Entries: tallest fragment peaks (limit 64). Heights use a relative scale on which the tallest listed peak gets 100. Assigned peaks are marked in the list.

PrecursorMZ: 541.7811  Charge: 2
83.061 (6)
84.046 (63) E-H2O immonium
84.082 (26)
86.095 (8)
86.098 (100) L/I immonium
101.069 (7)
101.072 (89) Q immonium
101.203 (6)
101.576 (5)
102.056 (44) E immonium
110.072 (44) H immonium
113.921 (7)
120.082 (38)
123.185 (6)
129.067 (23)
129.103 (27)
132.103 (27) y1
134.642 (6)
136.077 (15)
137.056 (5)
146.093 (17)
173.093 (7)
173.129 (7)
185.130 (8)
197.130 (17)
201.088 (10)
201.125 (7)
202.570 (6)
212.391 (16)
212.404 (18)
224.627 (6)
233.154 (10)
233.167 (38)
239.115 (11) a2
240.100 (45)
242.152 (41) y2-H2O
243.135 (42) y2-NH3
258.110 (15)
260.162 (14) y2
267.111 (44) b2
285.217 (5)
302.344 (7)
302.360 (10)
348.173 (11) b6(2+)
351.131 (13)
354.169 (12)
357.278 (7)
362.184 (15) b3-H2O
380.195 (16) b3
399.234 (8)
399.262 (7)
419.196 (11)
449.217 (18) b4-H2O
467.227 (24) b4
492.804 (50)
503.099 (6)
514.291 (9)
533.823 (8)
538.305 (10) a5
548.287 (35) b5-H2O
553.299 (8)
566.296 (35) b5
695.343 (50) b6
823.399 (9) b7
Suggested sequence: HELSVEQQL
Estimated confidence: 99%
Mods: none | Mass error: +6.7 ppm | Matched intensity: 56% | Cleavages seen: 7 of 8 | Source protein: Transcription initiation factor TFIID subunit 6 (TAF6, P49848) | Measured neutral mass: 1081.548 Da | Order not shown by the fragments: H1-E2

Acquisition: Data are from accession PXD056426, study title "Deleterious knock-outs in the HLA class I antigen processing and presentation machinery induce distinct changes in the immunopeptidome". Sample from Homo sapiens. Conditions of this sample: strain: HAP1; material: cultured cells; extract: HLA class I immunopeptides (W6/32 immunoprecipitation). The peptides were not produced by a protease digestion step. The spectra come from Q Exactive HF, and fragmentation was by HCD.